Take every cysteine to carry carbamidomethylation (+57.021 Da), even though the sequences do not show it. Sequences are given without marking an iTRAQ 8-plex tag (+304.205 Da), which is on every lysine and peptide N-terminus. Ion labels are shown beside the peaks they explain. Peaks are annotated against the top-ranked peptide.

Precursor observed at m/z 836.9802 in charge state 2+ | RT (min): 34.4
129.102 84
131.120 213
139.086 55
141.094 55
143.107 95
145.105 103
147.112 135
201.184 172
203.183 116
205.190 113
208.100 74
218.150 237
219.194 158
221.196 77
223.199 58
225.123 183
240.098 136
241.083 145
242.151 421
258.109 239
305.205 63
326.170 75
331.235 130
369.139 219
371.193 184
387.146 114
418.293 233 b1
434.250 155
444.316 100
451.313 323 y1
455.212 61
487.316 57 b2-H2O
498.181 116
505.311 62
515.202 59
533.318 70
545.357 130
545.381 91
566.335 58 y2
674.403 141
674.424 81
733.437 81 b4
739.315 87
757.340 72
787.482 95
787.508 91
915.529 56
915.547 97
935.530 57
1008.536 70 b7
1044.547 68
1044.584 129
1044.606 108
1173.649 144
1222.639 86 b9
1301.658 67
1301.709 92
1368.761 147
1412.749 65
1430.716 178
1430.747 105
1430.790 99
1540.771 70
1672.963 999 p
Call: LSVEGFAVDK (fairly confident)
Modified residues: only the fixed ones | Molecular formula: C62[13C]14H125N17[15N]2O22 | Mass error: -11.9 ppm | Intensity explained: 23% | Bonds covered: 5 of 9 | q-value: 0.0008

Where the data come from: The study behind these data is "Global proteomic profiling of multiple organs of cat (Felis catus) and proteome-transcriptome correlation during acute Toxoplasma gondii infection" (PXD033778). Source species: Felis catus. The sample: time: 7 days post-infection. The protease here was trypsin. Instrument | TripleTOF 5600.